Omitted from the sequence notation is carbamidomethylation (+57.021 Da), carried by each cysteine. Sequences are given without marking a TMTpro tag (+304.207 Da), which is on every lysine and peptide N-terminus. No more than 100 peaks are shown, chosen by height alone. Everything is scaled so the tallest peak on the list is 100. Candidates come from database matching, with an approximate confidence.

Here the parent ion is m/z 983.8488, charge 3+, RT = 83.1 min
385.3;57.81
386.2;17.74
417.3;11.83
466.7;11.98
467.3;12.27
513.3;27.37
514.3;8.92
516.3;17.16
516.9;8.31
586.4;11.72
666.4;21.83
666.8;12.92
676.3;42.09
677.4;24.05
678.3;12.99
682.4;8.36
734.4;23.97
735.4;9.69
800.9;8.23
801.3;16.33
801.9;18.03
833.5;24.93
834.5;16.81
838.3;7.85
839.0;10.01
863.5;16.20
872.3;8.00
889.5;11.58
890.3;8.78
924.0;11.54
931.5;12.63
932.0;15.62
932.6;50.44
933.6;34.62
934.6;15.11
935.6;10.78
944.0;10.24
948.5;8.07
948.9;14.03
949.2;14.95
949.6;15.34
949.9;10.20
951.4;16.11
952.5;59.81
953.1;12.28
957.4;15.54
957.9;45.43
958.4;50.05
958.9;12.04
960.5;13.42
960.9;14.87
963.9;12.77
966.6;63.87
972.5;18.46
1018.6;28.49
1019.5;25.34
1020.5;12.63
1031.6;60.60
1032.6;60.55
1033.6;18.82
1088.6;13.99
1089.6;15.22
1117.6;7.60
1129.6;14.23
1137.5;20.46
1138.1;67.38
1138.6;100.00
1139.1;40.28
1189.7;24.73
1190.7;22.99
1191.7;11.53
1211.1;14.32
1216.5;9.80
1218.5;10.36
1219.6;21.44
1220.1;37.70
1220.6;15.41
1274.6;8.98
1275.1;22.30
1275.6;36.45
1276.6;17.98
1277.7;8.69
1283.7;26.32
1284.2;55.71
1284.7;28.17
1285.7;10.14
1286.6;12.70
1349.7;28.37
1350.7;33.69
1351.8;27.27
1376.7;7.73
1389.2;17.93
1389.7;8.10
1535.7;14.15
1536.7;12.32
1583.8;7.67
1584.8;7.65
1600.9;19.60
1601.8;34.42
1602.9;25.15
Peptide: TAGAEVVVGTCPDLGTVENVYQPLR
How sure: 99%
Could also be: nothing close
Elemental formula: C122[13C]7H210N32[15N]2O42S
Error: +0.3 ppm
Bond coverage: 14 of 24
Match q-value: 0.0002
Residues whose order the peaks leave open: T1-E5, P12-L14, G15-T16, N19-V20, P23-R25
Interpreted peaks: 385.3 -> y3; 386.2 -> y3 iso1; 513.3 -> y4; 514.3 -> y4 iso1; 516.3 -> b3-18 or b8^2; 676.3 -> y5; 677.4 -> y5 iso1; 734.4 -> b5; 735.4 -> b5 iso1; 800.9 -> y14^2; 833.5 -> b6; 834.5 -> b6 iso1; 838.3 -> b14^2; 889.5 -> y7; 931.5 -> y16^2; 932.6 -> b7; 933.6 -> b7 iso1; 960.5 -> y17^2; 966.6 -> b17^2; 1018.6 -> y8; 1031.6 -> b8; 1117.6 -> y9; 1138.1 -> b20^2; 1189.7 -> b10; 1190.7 -> b10 iso1; 1219.6 -> b21^2; 1275.6 -> y11; 1276.6 -> y11 iso1; 1349.7 -> b11; 1583.8 -> y14-17; 1584.8 -> y14-17 iso1; 1600.9 -> y14

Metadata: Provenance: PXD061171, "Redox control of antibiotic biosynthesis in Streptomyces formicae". The sample analysed here came from Streptomyces formicae. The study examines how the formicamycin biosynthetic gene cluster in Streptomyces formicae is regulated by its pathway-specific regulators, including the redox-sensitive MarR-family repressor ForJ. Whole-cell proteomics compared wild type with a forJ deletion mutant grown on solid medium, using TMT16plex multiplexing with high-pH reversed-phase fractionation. Recorded for this sample: material: whole-cell biomass; medium: SFM agar; time: 5 days growth. Proteolysis was carried out with trypsin. Instrument: Orbitrap Eclipse (fragmentation by CID). Fragments were measured at unit resolution, so match them within 0.5 m/z.